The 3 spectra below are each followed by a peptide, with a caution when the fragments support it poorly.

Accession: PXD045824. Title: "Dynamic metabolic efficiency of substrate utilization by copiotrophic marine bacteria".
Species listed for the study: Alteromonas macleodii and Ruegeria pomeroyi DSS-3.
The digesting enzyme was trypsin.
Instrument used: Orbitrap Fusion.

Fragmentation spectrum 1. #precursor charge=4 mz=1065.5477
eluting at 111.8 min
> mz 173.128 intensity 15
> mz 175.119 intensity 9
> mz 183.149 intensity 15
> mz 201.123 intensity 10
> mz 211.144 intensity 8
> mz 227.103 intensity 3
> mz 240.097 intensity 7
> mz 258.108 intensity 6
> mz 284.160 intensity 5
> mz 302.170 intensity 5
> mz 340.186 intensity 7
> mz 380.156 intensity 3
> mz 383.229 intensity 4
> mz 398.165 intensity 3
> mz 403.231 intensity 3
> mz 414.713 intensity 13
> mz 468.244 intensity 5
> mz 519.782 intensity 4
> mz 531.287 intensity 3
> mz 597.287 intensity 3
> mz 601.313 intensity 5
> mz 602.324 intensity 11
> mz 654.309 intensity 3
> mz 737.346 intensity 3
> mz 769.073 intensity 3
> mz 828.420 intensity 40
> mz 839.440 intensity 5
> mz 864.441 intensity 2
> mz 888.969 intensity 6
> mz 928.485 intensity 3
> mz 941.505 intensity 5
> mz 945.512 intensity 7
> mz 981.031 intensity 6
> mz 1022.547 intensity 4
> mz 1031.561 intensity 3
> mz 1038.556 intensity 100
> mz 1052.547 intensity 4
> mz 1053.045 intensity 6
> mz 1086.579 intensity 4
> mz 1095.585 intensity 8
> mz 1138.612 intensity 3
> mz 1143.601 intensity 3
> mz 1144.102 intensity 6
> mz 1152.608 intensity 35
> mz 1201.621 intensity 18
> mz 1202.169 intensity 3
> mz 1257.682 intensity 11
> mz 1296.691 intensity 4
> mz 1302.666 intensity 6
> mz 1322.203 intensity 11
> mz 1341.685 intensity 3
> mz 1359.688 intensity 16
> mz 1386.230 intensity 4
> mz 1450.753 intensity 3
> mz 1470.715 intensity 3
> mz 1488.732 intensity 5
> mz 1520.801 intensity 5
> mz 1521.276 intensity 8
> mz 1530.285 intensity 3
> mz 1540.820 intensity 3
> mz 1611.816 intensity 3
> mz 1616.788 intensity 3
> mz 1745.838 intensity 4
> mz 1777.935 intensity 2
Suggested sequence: TVTVAGENRPLGTPFHVLATQNPIEQEGTYPLPEAQLDR
Confidence in the match: confident, 99%
Other possibilities: n/a
Precursor mass error: -1.0 ppm | Cleavages seen: 26 of 38 | From protein: ATPase, MoxR family (SPO0139, Q5LWU6) | Observed mass: 4258.162 Da
Annotation: 173.128 is a2; 175.119 is y1; 183.149 is int. PL-CO; 201.123 is b2; 211.144 is int. PL; 227.103 is int. PE; 240.097 is int. EQ-H2O; 258.108 is int. EQ; 284.160 is b3-H2O; 302.170 is b3; 340.186 is int. PIE; 383.229 is b4-H2O; 403.231 is y3; 414.713 is y7++; 468.244 is int. PIEQ; 519.782 is y9++; 531.287 is y4; 597.287 is int. PIEQE; 601.313 is y10++; 602.324 is y5; 654.309 is int. PIEQEG; 828.420 is y7; 839.440 is b16++; 888.969 is b17++; 928.485 is b9; 941.505 is y8; 945.512 is b18++; 981.031 is b19++; 1022.547 is b20-H2O++; 1031.561 is b20++; 1038.556 is y9; 1086.579 is b21-H2O++; 1095.585 is b21++; 1138.612 is b11; 1143.601 is b22-H2O++; 1144.102 is b22-NH3++; 1152.608 is b22++; 1201.621 is y10; 1257.682 is b24++; 1296.691 is b13; 1302.666 is y11; 1322.203 is b25++; 1341.685 is y12-H2O; 1359.688 is y12; 1386.230 is b26++; 1450.753 is b27++; 1470.715 is y13-H2O; 1488.732 is y13; 1521.276 is b29-NH3++; 1540.820 is b15; 1616.788 is y14; 1745.838 is y15

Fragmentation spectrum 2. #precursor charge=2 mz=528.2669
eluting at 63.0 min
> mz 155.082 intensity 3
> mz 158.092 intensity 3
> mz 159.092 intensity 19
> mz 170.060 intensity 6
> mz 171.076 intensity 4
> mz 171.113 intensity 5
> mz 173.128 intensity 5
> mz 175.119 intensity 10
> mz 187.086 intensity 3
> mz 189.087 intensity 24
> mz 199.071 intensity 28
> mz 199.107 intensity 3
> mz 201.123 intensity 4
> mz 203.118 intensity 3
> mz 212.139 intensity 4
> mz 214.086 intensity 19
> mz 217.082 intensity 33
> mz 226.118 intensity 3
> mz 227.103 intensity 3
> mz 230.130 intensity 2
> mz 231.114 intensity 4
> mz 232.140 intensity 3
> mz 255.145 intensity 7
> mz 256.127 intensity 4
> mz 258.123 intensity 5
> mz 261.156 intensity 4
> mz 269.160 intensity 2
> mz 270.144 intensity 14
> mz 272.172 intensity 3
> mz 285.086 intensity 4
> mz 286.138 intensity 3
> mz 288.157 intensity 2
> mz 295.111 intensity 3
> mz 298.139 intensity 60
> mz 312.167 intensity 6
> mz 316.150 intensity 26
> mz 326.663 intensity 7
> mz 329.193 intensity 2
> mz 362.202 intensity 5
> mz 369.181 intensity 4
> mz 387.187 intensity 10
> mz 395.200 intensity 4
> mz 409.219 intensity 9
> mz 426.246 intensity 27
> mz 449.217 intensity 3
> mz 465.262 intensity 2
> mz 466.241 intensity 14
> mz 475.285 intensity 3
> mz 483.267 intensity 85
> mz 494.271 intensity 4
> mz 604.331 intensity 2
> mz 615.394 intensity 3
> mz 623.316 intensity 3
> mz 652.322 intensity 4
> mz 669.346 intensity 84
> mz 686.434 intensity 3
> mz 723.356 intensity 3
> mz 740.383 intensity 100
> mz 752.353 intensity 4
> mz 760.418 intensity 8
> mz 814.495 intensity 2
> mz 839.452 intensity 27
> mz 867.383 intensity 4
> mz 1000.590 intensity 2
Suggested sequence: DTVAWGPGPR
Confidence in the match: confident, 99%
Other possibilities: n/a
Precursor mass error: -0.3 ppm | Cleavages seen: 8 of 9 | From protein: ATPase, MoxR family (SPO0139, Q5LWU6) | Observed mass: 1054.519 Da
Annotation: 155.082 is int. GP; 158.092 is y1-NH3; 159.092 is immonium W; 171.113 is int. VA; 173.128 is int. TV-CO; 175.119 is y1; 189.087 is a2; 199.071 is b2-H2O; 201.123 is int. TV; 217.082 is b2; 230.130 is int. AW-CO; 255.145 is y2-NH3; 258.123 is int. AW; 272.172 is y2; 288.157 is a3; 298.139 is b3-H2O; 312.167 is y3-NH3; 316.150 is b3; 326.663 is y6-NH3++; 329.193 is y3; 369.181 is b4-H2O; 387.187 is b4; 409.219 is y4-NH3; 426.246 is y4; 466.241 is y5-NH3; 483.267 is y5; 652.322 is y6-NH3; 669.346 is y6; 723.356 is y7-NH3; 740.383 is y7; 839.452 is y8
Probably co-isolated: WDEEVYGR (2+), giving 232.140 is y2; 494.271 is y4; 623.316 is y5; 752.353 is y6; 867.383 is y7

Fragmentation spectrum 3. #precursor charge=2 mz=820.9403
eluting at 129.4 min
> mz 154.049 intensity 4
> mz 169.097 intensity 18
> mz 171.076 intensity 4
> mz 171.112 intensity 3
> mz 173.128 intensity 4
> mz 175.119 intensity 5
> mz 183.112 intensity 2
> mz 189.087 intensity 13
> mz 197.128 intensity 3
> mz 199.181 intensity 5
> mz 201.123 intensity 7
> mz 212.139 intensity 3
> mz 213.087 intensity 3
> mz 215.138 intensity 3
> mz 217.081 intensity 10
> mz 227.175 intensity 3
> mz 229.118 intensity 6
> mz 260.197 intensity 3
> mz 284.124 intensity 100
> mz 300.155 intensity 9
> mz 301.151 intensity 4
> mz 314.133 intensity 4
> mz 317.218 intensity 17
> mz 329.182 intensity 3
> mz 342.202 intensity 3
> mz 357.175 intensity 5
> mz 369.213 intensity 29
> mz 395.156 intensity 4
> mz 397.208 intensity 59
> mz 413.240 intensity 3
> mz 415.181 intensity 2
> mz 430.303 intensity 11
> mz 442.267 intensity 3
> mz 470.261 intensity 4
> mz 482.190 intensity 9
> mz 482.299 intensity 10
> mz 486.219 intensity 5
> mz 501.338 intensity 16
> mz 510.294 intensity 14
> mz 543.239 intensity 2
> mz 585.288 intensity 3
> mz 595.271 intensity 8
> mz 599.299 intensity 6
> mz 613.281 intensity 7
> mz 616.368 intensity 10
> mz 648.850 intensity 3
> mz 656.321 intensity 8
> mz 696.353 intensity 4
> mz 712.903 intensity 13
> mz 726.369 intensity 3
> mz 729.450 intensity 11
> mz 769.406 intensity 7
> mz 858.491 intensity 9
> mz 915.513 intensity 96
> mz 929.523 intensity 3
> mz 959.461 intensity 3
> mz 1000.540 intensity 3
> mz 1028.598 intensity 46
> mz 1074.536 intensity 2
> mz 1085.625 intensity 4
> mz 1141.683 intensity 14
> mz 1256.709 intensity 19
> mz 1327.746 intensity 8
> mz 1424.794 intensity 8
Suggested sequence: SEPADLIGEIDALGIK
Confidence in the match: possible, 50%
Other possibilities: SEPADLLGEIDALGIK, possible, 50%
Mass alone cannot separate the I and L versions.
Observed mass: 1639.866 Da
Annotation for the first candidate: 169.097 is int. PA; 171.112 is int. IG; 189.087 is a2; 199.181 is int. LI-CO; 201.123 is int. DL-CO; 217.081 is b2; 227.175 is int. LI; 229.118 is int. DL; 260.197 is y2; 284.124 is int. PAD; 300.155 is int. ADL; 314.133 is b3; 317.218 is y3; 342.202 is int. DLI; 357.175 is int. DALG; 397.208 is int. PADL; 413.240 is int. ADLI; 415.181 is int. GEID; 430.303 is y4; 482.190 is b5-H2O; 501.338 is y5; 510.294 is int. PADLI; 585.288 is a6; 595.271 is b6-H2O; 613.281 is b6; 616.368 is y6; 712.903 is y14++; 726.369 is b7; 729.450 is y7; 858.491 is y8; 915.513 is y9; 1028.598 is y10; 1141.683 is y11; 1256.709 is y12; 1327.746 is y13; 1424.794 is y14